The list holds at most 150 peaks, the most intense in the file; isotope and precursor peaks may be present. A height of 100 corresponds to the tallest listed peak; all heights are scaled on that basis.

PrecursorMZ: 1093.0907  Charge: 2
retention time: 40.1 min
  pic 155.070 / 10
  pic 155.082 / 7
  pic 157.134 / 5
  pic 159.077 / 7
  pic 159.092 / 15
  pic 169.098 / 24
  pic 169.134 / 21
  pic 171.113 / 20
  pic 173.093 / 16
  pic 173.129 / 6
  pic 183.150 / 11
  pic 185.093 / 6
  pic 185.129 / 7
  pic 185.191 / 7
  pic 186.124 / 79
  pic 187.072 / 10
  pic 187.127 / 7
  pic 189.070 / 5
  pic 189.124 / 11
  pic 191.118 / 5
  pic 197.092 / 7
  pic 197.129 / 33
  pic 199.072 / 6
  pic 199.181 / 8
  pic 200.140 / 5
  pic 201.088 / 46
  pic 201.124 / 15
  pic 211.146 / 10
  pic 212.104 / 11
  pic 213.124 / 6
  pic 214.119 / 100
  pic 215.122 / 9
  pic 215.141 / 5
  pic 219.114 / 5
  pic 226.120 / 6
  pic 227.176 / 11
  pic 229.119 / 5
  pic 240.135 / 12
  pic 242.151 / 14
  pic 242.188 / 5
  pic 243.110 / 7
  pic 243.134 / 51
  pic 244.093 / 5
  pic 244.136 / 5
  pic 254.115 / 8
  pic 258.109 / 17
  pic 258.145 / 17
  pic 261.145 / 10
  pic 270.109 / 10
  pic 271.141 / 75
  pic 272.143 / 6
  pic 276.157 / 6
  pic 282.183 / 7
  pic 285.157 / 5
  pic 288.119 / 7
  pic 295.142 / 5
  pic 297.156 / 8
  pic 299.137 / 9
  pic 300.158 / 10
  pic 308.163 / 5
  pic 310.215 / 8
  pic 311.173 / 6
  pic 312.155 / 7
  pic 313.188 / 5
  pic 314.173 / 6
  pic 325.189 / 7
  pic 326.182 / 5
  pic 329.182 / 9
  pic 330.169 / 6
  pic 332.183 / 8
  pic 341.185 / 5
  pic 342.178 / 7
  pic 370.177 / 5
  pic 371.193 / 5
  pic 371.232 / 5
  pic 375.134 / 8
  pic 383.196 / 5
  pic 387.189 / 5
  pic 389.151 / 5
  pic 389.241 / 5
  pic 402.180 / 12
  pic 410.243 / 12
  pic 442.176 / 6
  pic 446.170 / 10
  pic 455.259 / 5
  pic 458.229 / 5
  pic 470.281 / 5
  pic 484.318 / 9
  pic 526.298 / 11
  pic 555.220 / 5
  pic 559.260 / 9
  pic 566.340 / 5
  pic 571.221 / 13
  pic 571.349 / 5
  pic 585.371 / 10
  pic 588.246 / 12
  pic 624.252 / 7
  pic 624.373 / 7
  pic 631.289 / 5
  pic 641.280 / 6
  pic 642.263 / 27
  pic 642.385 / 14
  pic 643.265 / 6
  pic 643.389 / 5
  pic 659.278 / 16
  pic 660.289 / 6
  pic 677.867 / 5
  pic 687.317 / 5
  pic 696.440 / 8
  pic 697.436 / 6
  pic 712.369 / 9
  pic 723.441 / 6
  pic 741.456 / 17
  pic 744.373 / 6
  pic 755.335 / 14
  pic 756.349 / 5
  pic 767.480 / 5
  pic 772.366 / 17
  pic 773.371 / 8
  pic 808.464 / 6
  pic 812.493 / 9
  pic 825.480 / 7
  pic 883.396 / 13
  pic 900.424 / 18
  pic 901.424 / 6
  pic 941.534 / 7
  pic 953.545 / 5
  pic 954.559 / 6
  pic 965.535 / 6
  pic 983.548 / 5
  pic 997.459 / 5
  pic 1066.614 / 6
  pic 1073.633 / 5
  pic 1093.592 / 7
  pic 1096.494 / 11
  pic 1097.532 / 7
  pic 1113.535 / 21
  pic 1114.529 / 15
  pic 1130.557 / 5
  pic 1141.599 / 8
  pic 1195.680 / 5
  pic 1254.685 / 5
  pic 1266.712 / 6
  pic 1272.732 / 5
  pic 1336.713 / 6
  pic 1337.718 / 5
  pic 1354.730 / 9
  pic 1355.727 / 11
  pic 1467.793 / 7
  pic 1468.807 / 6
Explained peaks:
m/z 261.15: y(2)
m/z 332.18: y(3)
m/z 214.12: b(2)
m/z 271.14: b(3)
m/z 402.18: b(4)
m/z 588.25: b(6)
m/z 659.28: b(7)
m/z 772.37: b(8)
m/z 900.42: b(9)
m/z 1113.54: b(11)
m/z 1354.73: b(13)
m/z 677.87: b(13)++
m/z 1467.79: b(14)
m/z 243.13: y(2)-H2O
m/z 314.17: y(3)-H2O
m/z 197.09: b(2)-NH3
m/z 254.12: b(3)-NH3
m/z 442.18: b(5)-NH3
m/z 571.22: b(6)-NH3
m/z 641.28: b(7)-H2O
m/z 642.26: b(7)-NH3
m/z 755.34: b(8)-NH3
m/z 883.40: b(9)-NH3
m/z 1336.71: b(13)-H2O
m/z 186.12: a(2)
m/z 631.29: a(7)
m/z 744.37: a(8)
m/z 157.13: AI-CO internal
m/z 159.08: SA internal
m/z 171.11: AV internal
m/z 173.09: EA-CO internal
m/z 185.13: AI internal
m/z 187.07: GE internal
m/z 189.07: GM internal
m/z 199.18: LL-CO internal
m/z 201.09: EA internal
m/z 227.18: LL internal
m/z 240.14: SAV-H2O internal
m/z 242.15: IQ internal
m/z 242.19: KL internal
m/z 243.11: QN internal
m/z 258.11: GEA internal
m/z 258.15: SAV internal
m/z 270.11: ESA-H2O internal
m/z 288.12: ESA internal
m/z 300.16: VAE internal
m/z 312.16: LES-H2O internal
m/z 313.19: AIQ internal
m/z 329.18: SAVA internal
m/z 330.17: LES internal
m/z 342.18: QNV internal
m/z 371.19: GEAI internal
m/z 375.13: GMGE internal
m/z 387.19: ESAV internal
m/z 389.15: MGEA internal
m/z 455.26: IQNV internal
m/z 187.13: a(2) isotope
m/z 215.12: b(2) isotope
m/z 244.14: y(2)-H2O isotope
m/z 272.14: b(3) isotope
m/z 643.27: b(7)-NH3 isotope
m/z 773.37: b(8) isotope
m/z 901.42: b(9) isotope
m/z 1114.53: b(11) isotope
m/z 1337.72: b(13)-H2O isotope
m/z 1355.73: b(13) isotope
m/z 1468.81: b(14) isotope
Leading candidate: NVGMGEAIQNVKLLESAVAEL [strong, 90%]
Mods: none
Explained intensity: 59%
Precursor neutral mass: 2184.167 Da
Order taken from the database: N1-V2, G5-E6, N10-V11, K12-L13, E15-V18, E20-L21

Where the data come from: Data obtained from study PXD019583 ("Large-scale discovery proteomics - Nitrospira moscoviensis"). Biological source: Nitrospira moscoviensis. Sample details: strain: M-1; genome: NZ_CP011801.1; material: cells; medium: NOB mineral salts medium with nitrite; setting: membrane bioreactor, steady state; extract: membrane protein fraction (DDM solubilised). Digested with chymotrypsin. Instrument | Q Exactive.